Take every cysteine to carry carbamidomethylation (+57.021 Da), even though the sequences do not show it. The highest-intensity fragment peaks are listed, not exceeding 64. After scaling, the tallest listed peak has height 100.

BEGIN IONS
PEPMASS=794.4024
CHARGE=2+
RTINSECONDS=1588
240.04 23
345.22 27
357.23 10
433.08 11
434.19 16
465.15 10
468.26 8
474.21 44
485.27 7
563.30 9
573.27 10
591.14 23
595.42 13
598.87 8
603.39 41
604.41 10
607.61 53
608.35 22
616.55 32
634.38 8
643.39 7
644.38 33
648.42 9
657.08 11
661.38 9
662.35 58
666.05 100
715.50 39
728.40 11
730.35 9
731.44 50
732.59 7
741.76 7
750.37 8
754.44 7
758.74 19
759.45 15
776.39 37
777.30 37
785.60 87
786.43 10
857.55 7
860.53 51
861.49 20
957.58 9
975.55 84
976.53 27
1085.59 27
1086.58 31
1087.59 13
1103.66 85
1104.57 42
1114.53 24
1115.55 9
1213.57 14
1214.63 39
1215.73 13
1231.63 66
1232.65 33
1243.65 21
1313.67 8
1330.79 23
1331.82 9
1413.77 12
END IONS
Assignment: ASVVQQDEKEEGIR
ID confidence: very high, 99%
Not ruled out: n/a
Mods: none
Monoisotopic mass: 1586.7900 Da
Mass error: +0.1 ppm
Share of listed intensity explained: 72%
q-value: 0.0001
Protein match: 3-dehydroquinate synthase (aroB, P31102)
Position in protein: 226-239
Organism: Bacillus subtilis
Observed mass: 1586.790 Da
Order not fixed by the main ion series: A1-S2, G12-I13
Peaks accounted for:
- y11^2, 666.05
- precursor-H2O^2, 785.60
- y9, 1103.66
- y8, 975.55
- y10, 1231.63
- y7, 860.53
- y6, 731.44
- y4, 474.21
- y9 isotope, 1104.57
- y5, 603.39
- y10-NH3, 1214.63
- y12^2, 715.50
- y10 isotope, 1232.65
- y10^2, 616.55
- y9-NH3 or a10, 1086.58
- y9-H2O, 1085.59
- y3, 345.22
- y8 isotope, 976.53
- b10, 1114.53
- b3-H2O, 240.04
- y11, 1330.79
- b11, 1243.65
- y7 isotope, 861.49
- y10-H2O, 1213.57
- y10-NH3 isotope, 1215.73
- b6-H2O, 595.42
- b13, 1413.77
- b7, 728.40
- y11-H2O^2, 657.08
- y5 isotope, 604.41
- b4, 357.23
- a9 or y8-H2O, 957.58
- y11 isotope, 1331.82
- b10 isotope, 1115.55
- y11-NH3, 1313.67
- b5-NH3, 468.26
- b8, 857.55
- b5, 485.27
- y6 isotope, 732.59

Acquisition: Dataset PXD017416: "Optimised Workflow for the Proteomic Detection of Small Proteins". The biological material was derived from Bacillus subtilis subsp. subtilis str. 168. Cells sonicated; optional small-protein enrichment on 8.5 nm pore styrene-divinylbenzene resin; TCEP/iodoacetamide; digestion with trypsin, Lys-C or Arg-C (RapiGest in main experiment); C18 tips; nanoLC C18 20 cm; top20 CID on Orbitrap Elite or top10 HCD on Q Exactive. Protease used: trypsin. Fragmentation mode: CID. Fragment m/z values are accurate only to about 0.5.